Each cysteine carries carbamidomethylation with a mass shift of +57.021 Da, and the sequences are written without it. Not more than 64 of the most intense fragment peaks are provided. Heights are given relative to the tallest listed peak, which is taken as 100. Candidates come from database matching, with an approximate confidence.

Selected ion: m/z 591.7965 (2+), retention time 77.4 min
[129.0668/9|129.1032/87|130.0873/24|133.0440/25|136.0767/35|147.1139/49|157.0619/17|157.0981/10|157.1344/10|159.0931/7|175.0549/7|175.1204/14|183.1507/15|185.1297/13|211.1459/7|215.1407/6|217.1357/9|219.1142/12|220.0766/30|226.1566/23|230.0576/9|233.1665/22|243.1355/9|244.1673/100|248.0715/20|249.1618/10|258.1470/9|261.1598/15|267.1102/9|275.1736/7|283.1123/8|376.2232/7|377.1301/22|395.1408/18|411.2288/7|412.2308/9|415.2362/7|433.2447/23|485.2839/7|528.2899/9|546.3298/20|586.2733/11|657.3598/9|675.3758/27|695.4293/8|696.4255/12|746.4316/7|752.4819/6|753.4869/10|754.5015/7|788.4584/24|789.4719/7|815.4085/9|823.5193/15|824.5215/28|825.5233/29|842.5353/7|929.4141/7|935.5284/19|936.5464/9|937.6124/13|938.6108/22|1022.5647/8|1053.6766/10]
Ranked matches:
1) CSFLEIGTQK | 0.99
Precursor mass error: +2.9 ppm; Intensity explained: 41%; Backbone bonds with an ion: 9 of 9; From protein: Uncharacterized protein (A0A8R2LV52); Position in protein: 76-85; Protein's organism: Bombyx mori; Observed mass: 1181.578 Da; Residues the ladder does not order: none
Peak labels:
| m/z | ion |
|---|---|
| 129.1032 | y1-H2O |
| 130.0873 | y1-NH3 |
| 133.0440 | a1 |
| 147.1139 | y1 |
| 220.0766 | a2 |
| 248.0715 | b2 |
| 258.1470 | y2-NH3 |
| 275.1736 | y2 |
| 376.2232 | y3 |
| 377.1301 | b3-H2O |
| 395.1408 | b3 |
| 415.2362 | y4-H2O |
| 433.2447 | y4 |
| 546.3298 | y5 |
| 657.3598 | y6-H2O |
| 675.3758 | y6 |
| 788.4584 | y7 |
| 935.5284 | y8 |
| 1022.5647 | y9 |

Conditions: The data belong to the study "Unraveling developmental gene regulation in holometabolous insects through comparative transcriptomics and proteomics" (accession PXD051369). The sample was prepared from Bombyx mori. Sample details: material: whole animal; time: egg, freshly laid (white); stage: egg. The enzyme used for digestion was trypsin. The spectra come from Orbitrap Exploris 480, and fragmentation was by HCD.